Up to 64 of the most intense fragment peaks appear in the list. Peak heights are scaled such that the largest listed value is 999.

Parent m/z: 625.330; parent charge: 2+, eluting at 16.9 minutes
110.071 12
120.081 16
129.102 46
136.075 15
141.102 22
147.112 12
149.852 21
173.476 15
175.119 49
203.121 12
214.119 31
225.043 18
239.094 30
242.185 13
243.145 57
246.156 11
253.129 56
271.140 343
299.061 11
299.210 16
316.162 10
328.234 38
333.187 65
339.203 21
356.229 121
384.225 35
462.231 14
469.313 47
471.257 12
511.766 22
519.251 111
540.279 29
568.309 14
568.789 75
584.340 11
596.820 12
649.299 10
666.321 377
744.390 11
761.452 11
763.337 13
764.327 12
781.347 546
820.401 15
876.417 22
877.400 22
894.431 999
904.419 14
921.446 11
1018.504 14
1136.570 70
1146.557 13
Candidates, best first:
1. LK[GG]IDFGESAR [confident, 99%]
Formula: C54H88N16O18; Theoretical neutral mass: 1248.6462 Da; Intensity explained: 74%; Cleavages seen: 9 of 9; Taxon: Mus musculus
Assignments:
110.071 12 ?
120.081 16 immonium F
129.102 46 ?
136.075 15 ?
141.102 22 ?
147.112 12 ?
149.852 21 ?
173.476 15 ?
175.119 49 y1
203.121 12 ?
214.119 31 ?
225.043 18 ?
239.094 30 ?
242.185 13 ?
243.145 57 ?
246.156 11 y2
253.129 56 ?
271.140 343 ?
299.061 11 ?
299.210 16 ?
316.162 10 y3-NH3
328.234 38 a2
333.187 65 y3
339.203 21 b2-NH3
356.229 121 b2
384.225 35 ?
462.231 14 y4
469.313 47 b3
471.257 12 internal K[GG]ID
511.766 22 ?
519.251 111 y5
540.279 29 ?
568.309 14 ?
568.789 75 y9 2+
584.340 11 b4
596.820 12 ?
649.299 10 y6-NH3
666.321 377 y6
744.390 11 ?
761.452 11 ?
763.337 13 y7-H2O
764.327 12 y7-NH3
781.347 546 y7
820.401 15 ?
876.417 22 y8-H2O
877.400 22 y8-NH3
894.431 999 y8
904.419 14 ?
921.446 11 ?
1018.504 14 ?
1136.570 70 y9
1146.557 13 ?

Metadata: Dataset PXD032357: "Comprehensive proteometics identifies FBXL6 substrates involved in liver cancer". The analysed material came from Mus musculus. The study asks how FBXL6 overexpression in hepatocytes drives hepatocellular carcinoma by profiling ubiquitinated proteins. Liver tissues were compared: normal liver, tumour-adjacent tissue and HCC tumours from Fbxl6 LSL;Alb-Cre and Alb-Cre mice, with two replicates per tissue group. Conditions of this sample: material: liver tissue; health: hepatocellular carcinoma. Digested with trypsin. MS/MS on Orbitrap Fusion, fragmentation by HCD.